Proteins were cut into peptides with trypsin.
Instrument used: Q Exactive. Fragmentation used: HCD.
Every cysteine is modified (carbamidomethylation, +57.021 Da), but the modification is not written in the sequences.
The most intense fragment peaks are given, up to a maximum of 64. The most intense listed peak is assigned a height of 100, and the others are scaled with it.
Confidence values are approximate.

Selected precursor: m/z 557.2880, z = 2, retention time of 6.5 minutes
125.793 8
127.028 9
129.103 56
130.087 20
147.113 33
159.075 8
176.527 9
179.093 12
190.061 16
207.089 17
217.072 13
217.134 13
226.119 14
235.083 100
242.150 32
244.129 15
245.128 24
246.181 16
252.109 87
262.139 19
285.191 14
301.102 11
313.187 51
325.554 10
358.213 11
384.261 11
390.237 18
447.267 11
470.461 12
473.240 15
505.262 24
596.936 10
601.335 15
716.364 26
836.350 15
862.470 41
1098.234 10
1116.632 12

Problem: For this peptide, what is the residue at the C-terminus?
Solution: K (lysine).

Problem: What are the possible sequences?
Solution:
#1 NHPFIDKDK, 0.99

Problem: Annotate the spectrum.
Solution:
147.113,y1
262.139,y2
390.237,y3
505.262,y4
862.470,y7
252.109,b2
129.103,y1-H2O
130.087,y1-NH3
244.129,y2-H2O
235.083,b2-NH3
217.134,int PF-CO
245.128,int PF
358.213,int PFI
473.240,int PFID
601.335,int PFIDK
716.364,int PFIDKD